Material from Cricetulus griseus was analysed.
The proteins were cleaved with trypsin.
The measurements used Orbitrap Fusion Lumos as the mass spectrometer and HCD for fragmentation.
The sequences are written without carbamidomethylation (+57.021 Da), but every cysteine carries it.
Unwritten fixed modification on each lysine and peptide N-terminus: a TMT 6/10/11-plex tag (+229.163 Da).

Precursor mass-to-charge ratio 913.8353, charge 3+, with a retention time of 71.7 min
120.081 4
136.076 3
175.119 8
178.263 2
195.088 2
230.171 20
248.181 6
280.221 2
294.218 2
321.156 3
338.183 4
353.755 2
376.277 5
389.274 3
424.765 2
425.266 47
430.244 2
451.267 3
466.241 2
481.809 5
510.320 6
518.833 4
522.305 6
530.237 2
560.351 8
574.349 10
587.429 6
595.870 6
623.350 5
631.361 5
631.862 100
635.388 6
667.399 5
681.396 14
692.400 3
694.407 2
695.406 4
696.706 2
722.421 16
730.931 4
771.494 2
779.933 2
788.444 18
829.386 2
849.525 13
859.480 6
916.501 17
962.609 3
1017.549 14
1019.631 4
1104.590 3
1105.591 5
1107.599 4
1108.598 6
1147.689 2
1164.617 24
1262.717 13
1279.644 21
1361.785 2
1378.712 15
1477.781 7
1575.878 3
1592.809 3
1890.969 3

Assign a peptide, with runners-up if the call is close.
KFDLGQDVVDFTGHSLALYR - 99%

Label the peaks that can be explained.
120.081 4 Imm-F
136.076 3 Imm-Y
175.119 8 y1
178.263 2 unassigned
195.088 2 GH internal
230.171 20 whole tag
248.181 6 unassigned
280.221 2 unassigned
294.218 2 b1²⁺
321.156 3 y2-NH3
338.183 4 y2
353.755 2 unassigned
376.277 5 unassigned
389.274 3 unassigned
424.765 2 unassigned
425.266 47 b3²⁺
430.244 2 y7²⁺
451.267 3 y3
466.241 2 unassigned
481.809 5 b4²⁺
510.320 6 b5²⁺
518.833 4 unassigned
522.305 6 y4
530.237 2 unassigned
560.351 8 unassigned
574.349 10 b6²⁺
587.429 6 b1
595.870 6 unassigned
623.350 5 b7-NH3²⁺
631.361 5 unassigned
631.862 100 b7²⁺
635.388 6 y5
667.399 5 unassigned
681.396 14 b8²⁺
692.400 3 unassigned
694.407 2 unassigned
695.406 4 unassigned
696.706 2 unassigned
722.421 16 y6
730.931 4 b9²⁺
771.494 2 unassigned
779.933 2 b10-NH3²⁺
788.444 18 b10²⁺
829.386 2 unassigned
849.525 13 b3
859.480 6 y7
916.501 17 y8
962.609 3 b4
1017.549 14 y9
1019.631 4 b5
1104.590 3 unassigned
1105.591 5 unassigned
1107.599 4 unassigned
1108.598 6 unassigned
1147.689 2 b6
1164.617 24 y10
1262.717 13 b7
1279.644 21 y11
1361.785 2 b8
1378.712 15 y12
1477.781 7 y13
1575.878 3 b10
1592.809 3 y14
1890.969 3 y17

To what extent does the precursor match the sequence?
The m/z calculates to 913.8339, so the error is +1.6 ppm.

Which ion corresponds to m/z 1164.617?
The signal at m/z 1164.617 corresponds to y10, namely the last 10 residues (FTGHSLALYR), charge 1+.

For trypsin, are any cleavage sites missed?
1, on the C-terminal side of K1.

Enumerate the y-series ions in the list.
y1, y2, y3, y4, y5, y6, y7, y8, y9, y10, y11, y12, y13, y14 and y17.